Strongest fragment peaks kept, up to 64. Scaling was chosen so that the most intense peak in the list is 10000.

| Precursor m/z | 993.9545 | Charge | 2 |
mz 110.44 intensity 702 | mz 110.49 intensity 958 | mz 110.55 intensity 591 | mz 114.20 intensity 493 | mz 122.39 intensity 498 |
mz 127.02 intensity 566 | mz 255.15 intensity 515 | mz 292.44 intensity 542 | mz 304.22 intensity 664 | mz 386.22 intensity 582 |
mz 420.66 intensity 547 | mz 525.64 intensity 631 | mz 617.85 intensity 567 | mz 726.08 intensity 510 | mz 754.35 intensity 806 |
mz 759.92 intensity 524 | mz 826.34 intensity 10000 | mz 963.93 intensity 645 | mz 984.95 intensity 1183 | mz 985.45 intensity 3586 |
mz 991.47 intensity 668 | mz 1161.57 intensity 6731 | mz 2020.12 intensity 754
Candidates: no peptide assigned
Measured neutral mass: 1985.894 Da

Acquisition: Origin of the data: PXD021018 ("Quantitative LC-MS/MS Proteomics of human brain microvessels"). The material is from Homo sapiens. Sample conditions: material: brain microvessels; extract: tryptic peptides (FASP). The proteins underwent trypsin digestion. These are HCD spectra acquired on Q Exactive HF.